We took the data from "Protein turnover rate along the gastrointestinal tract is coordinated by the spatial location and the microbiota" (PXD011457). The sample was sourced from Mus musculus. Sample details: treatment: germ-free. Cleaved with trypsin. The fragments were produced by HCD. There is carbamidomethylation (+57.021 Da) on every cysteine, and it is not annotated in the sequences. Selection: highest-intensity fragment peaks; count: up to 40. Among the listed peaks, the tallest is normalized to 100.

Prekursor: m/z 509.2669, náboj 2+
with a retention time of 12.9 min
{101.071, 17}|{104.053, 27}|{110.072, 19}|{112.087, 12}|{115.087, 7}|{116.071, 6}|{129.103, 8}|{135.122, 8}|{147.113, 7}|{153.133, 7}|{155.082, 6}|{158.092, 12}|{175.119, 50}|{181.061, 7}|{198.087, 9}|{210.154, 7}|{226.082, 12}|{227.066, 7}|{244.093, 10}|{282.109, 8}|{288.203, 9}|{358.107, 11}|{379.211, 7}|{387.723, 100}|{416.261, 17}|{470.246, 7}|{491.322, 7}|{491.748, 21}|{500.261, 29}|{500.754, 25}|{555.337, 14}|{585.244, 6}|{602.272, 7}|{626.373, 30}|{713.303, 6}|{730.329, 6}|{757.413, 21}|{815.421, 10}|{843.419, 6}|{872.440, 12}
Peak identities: y1 +R = 175.119 | y2 +L = 288.203 | y3 +Q = 416.261 | y6++ +MAR = 387.723 | b2 +QD = 244.093 | b5 +MAR = 602.272 | b6 +Q = 730.329 | b7 +L = 843.419 | y1-NH3 = 158.092 | y4-NH3 = 555.337 | y5-NH3 = 626.373 | y6-NH3 = 757.413 | y6-NH3++ = 379.211 | y7-NH3 = 872.440 | b2-H2O = 226.082 | b2-NH3 = 227.066 | b3-NH3 = 358.107 | b5-NH3 = 585.244 | b6-NH3 = 713.303 | a1 = 101.071 | a7 = 815.421 | parent-H2O++ = 500.261 | parent-NH3++ = 500.754 | imm. M = 104.053 | imm. R-NH3 = 112.087
Best hit: QDMARQLR
ID confidence: 95%
Modifications: none
Chemical formula: C40H72N16O13S
Theoretical neutral mass: 1016.5185 Da
Intensity explained: 77%
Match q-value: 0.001
Observed mass: 1016.519 Da
Stretches of unproven order: Q1-D2, M3-R5